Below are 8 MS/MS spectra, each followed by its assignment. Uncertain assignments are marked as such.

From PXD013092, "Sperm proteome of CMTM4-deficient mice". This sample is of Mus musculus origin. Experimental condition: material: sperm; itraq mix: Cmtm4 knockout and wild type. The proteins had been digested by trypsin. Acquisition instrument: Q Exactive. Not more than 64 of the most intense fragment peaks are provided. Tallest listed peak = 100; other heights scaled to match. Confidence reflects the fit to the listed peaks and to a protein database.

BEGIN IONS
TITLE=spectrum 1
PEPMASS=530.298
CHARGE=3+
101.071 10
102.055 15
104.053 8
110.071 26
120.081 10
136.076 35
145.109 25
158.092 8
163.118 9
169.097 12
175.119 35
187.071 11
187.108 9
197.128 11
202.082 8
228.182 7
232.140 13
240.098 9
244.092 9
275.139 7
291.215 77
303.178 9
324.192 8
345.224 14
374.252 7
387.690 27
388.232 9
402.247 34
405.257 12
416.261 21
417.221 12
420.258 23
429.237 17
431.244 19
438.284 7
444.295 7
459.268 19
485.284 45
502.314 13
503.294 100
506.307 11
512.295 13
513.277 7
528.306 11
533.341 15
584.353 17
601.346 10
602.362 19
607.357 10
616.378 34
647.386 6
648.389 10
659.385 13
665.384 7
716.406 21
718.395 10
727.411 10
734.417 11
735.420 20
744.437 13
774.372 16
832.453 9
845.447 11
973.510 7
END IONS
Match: (+144.10)-ASVTVGGEQISAIGR
Confidence in the match: 0.99
Ions assigned: 175.119 y(1); 232.140 y(2); 345.224 y(3); 416.261 y(4); 616.378 y(6); 744.437 y(7); 303.178 b(2); 402.247 b(3); 503.294 b(4); 602.362 b(5); 659.385 b(6); 716.406 b(7); 845.447 b(8); 973.510 b(9); 158.092 y(1)-NH3; 727.411 y(7)-NH3; 485.284 b(4)-H2O; 584.353 b(5)-H2O; 374.252 a(3); 169.097 internal-SV-H2O; 187.071 internal-GE; 187.108 internal-SV; 244.092 internal-GGE; 101.071 imm(Q); 102.055 imm(E); 145.109 tag ion

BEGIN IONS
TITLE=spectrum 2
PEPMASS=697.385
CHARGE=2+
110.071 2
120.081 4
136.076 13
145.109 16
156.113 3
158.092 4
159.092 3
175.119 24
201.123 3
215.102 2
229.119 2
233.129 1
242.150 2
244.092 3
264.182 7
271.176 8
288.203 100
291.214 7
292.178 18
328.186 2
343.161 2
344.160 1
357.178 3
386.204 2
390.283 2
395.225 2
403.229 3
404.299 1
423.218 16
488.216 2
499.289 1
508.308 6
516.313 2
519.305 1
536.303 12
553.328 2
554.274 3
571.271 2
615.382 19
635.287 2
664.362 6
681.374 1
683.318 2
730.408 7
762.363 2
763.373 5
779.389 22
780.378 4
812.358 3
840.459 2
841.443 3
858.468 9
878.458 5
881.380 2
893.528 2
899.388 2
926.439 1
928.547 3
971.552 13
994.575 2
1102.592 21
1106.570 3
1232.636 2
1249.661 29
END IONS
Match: (+144.10)-FMLQDVLDLR
Confidence in the match: 0.70
Runners-up: (+144.10)-FMLQDVIDLR (confidence 0.30)
Leucine and isoleucine cannot be told apart here.
Ions assigned (first sequence): 175.119 y(1); 288.203 y(2); 403.229 y(3); 516.313 y(4); 615.382 y(5); 730.408 y(6); 858.468 y(7); 971.552 y(8); 1102.592 y(9); 292.178 b(1); 423.218 b(2); 536.303 b(3); 664.362 b(4); 779.389 b(5); 878.458 b(6); 1106.570 b(8); 158.092 y(1)-NH3; 271.176 y(2)-NH3; 386.204 y(3)-NH3; 499.289 y(4)-NH3; 840.459 y(7)-H2O; 841.443 y(7)-NH3; 762.363 b(5)-NH3; 264.182 a(1); 395.225 a(2); 508.308 a(3); 201.123 internal-LD-CO; 215.102 internal-DV; 229.119 internal-LD; 242.150 internal-LQ; 244.092 internal-QD; 328.186 internal-DVL; 343.161 internal-QDV; 357.178 internal-LQD; 488.216 internal-MLQD; 120.081 imm(F); 145.109 tag ion

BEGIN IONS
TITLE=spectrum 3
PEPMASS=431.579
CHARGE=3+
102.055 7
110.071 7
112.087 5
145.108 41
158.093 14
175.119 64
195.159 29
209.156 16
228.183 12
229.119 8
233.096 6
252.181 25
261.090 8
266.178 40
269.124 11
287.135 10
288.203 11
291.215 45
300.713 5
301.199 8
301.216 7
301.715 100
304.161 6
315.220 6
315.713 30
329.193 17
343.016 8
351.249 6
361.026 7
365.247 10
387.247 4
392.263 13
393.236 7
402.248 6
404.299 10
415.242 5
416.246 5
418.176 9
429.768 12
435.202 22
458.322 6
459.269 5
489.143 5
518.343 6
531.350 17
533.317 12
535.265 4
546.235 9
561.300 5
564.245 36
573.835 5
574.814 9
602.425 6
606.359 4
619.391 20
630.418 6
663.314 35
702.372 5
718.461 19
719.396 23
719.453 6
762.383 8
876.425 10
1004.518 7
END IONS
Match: (+144.10)-K(+144.10)NVVEMER
Confidence in the match: 0.99
Ions assigned: 175.119 y(1); 304.161 y(2); 435.202 y(3); 564.245 y(4); 663.314 y(5); 762.383 y(6); 876.425 y(7); 209.156 b(1)²⁺; 531.350 b(2); 266.178 b(2)²⁺; 630.418 b(3); 315.713 b(3)²⁺; 365.247 b(4)²⁺; 429.768 b(5)²⁺; 158.093 y(1)-NH3; 287.135 y(2)-NH3; 418.176 y(3)-NH3; 546.235 y(4)-H2O; 602.425 a(3); 102.055 imm(E); 112.087 imm(R-NH3); 145.108 tag ion

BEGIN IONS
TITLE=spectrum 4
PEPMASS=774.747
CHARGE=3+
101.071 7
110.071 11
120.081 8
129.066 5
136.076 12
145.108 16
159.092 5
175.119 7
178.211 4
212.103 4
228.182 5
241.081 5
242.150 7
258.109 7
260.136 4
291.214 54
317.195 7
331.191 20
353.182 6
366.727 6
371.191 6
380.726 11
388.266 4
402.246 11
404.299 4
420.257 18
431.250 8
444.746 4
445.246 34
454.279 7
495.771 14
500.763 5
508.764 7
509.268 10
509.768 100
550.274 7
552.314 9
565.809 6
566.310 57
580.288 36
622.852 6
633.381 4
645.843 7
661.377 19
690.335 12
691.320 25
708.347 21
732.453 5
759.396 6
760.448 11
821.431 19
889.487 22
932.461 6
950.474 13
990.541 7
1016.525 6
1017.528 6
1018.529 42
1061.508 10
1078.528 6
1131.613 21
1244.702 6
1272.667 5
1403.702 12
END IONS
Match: (+144.10)-DK(+144.10)EVEELLQEIQC(+57.02)EK(+144.10)
Confidence in the match: 0.99
Ions assigned: 291.214 y(1); 420.257 y(2); 580.288 y(3); 708.347 y(4); 821.431 y(5); 950.474 y(6); 1078.528 y(7); 260.136 b(1); 661.377 b(3); 331.191 b(3)²⁺; 760.448 b(4); 380.726 b(4)²⁺; 889.487 b(5); 445.246 b(5)²⁺; 1018.529 b(6); 509.768 b(6)²⁺; 1131.613 b(7); 566.310 b(7)²⁺; 1244.702 b(8); 622.852 b(8)²⁺; 402.246 y(2)-H2O; 690.335 y(4)-H2O; 691.320 y(4)-NH3; 932.461 y(6)-H2O; 1061.508 y(7)-NH3; 500.763 b(6)-H2O²⁺; 633.381 a(3); 732.453 a(4); 990.541 a(6); 242.150 internal-LQ; 258.109 internal-QE; 353.182 internal-LQE-H2O; 371.191 internal-LQE; 101.071 imm(Q); 145.108 tag ion

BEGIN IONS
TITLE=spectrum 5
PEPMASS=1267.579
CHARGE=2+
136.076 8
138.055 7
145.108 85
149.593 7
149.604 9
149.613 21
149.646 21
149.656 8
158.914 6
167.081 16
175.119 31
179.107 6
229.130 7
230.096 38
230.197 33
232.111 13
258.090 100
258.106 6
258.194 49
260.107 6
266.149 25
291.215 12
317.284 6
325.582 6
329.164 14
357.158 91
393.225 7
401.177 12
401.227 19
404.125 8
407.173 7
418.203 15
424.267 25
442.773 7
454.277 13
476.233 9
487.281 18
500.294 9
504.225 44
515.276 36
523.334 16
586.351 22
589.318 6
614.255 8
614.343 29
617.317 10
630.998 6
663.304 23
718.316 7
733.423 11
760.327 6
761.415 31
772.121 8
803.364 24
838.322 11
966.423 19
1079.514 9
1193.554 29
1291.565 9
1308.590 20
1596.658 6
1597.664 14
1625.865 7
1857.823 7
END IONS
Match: (+144.10)-LPC(+57.02)VFIC(+57.02)ENNLYGM(+15.99)GTSNER
Confidence in the match: 0.90
Ions assigned: 175.119 y(1); 418.203 y(3); 663.304 y(6); 258.194 b(1); 515.276 b(3); 614.343 b(4); 761.415 b(5); 401.177 y(3)-NH3; 803.364 y(8)-CH4SO; 966.423 y(9)-CH4SO; 1079.514 y(10)-CH4SO; 1193.554 y(11)-CH4SO; 1596.658 y(14)-CH4SO; 230.197 a(1); 487.281 a(3); 586.351 a(4); 357.158 internal-PC(+57.02)V; 404.125 internal-C(+57.02)EN; 407.173 internal-C(+57.02)VF; 504.225 internal-PC(+57.02)VF; 136.076 imm(Y); 145.108 tag ion

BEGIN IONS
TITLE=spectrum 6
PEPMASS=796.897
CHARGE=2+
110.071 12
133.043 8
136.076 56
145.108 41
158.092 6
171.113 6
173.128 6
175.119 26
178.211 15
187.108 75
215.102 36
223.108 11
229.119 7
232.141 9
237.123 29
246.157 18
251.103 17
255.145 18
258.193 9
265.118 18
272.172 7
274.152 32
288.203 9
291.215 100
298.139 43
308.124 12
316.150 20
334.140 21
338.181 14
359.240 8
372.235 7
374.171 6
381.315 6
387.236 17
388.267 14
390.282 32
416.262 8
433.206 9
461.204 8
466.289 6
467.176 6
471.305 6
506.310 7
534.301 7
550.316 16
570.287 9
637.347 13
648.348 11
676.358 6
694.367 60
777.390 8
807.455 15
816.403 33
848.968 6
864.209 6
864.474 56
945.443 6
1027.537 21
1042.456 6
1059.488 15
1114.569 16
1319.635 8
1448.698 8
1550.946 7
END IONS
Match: (+144.10)-ELFNEPTVSC(+57.02)PR
Confidence in the match: 0.99
Ions assigned: 175.119 y(1); 272.172 y(2); 816.403 y(7); 945.443 y(8); 1059.488 y(9); 1319.635 y(11); 274.152 b(1); 387.236 b(2); 534.301 b(3); 648.348 b(4); 777.390 b(5); 158.092 y(1)-NH3; 255.145 y(2)-NH3; 1042.456 y(9)-NH3; 246.157 a(1); 359.240 a(2); 506.310 a(3); 133.043 imm(C(cam)); 145.108 tag ion

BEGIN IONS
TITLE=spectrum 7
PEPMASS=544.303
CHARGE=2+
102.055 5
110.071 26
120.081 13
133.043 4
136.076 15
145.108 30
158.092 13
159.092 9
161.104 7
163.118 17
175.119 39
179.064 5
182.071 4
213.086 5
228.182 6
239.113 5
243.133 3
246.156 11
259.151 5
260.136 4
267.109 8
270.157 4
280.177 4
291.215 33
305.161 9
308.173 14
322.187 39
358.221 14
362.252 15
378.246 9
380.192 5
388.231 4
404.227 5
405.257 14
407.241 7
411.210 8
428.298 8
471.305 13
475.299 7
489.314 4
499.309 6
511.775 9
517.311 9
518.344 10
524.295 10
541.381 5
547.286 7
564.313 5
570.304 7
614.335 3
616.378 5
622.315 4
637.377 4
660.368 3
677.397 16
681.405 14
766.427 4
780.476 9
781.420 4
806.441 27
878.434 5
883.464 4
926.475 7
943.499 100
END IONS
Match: (+144.10)-HELIEFR
Confidence in the match: 0.99
Ions assigned: 175.119 y(1); 322.187 y(2); 564.313 y(4); 677.397 y(5); 806.441 y(6); 411.210 b(2); 524.295 b(3); 637.377 b(4); 766.427 b(5); 158.092 y(1)-NH3; 305.161 y(2)-NH3; 547.286 y(4)-NH3; 660.368 y(5)-NH3; 102.055 imm(E); 110.071 imm(H); 120.081 imm(F); 145.108 tag ion

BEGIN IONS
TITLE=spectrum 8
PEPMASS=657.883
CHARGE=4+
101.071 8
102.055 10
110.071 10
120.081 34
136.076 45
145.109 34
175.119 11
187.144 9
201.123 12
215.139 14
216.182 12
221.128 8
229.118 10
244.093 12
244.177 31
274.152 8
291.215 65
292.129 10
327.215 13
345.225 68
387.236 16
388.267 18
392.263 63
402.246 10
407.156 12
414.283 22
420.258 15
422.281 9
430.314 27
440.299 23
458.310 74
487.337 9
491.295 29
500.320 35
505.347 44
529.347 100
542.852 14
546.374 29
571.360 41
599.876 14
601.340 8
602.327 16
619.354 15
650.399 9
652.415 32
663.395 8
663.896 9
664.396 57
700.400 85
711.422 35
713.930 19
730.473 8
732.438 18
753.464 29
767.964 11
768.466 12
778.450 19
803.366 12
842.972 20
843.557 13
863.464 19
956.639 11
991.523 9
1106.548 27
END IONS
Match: (+144.10)-K(+144.10)LEALLQGGEVEEVILQAEK(+144.10)
Confidence in the match: 0.99
Ions assigned: 291.215 y(1); 420.258 y(2); 491.295 y(3); 619.354 y(4); 732.438 y(5); 730.473 b(4); 843.557 b(5); 422.281 b(5)²⁺; 956.639 b(6); 542.852 b(7)²⁺; 571.360 b(8)²⁺; 599.876 b(9)²⁺; 664.396 b(10)²⁺; 713.930 b(11)²⁺; 778.450 b(12)²⁺; 842.972 b(13)²⁺; 402.246 y(2)-H2O; 601.340 y(4)-H2O; 602.327 y(4)-NH3; 244.093 internal-GGE; 101.071 imm(Q); 102.055 imm(E); 145.109 tag ion